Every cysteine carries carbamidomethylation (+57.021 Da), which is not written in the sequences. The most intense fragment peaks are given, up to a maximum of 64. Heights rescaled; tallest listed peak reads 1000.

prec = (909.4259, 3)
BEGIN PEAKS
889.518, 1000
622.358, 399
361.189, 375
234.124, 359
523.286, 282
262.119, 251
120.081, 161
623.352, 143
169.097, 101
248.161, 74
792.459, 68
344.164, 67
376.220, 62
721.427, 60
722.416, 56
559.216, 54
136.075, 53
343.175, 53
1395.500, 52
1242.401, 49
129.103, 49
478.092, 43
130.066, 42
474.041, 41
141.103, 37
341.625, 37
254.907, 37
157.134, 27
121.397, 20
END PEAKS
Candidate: (+43.01)-NFVVDYYETSSLCSQ(+0.98)PAVVFQTK (possible, 45%); else (+43.01)-N(+0.98)FVVDYYETSSLCSQPAVVFQTK (possible, 40%); else (+43.01)-NFVVDYYETSSLCSQPAVVFQTK with an M+1 precursor (unlikely, 5%)
Observed mass: 2725.256 Da
Matched peaks (first sequence):
  120.081 imm. F
  129.103 y1-H2O
  136.075 imm. Y
  141.103 int(PA-CO)
  169.097 int(PA)
  248.161 y2
  376.220 y3
  523.286 y4
  622.358 y5
  721.427 y6
  792.459 y7
  889.518 y8

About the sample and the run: Species: Homo sapiens. The enzyme used for digestion was trypsin. Fragmented using HCD.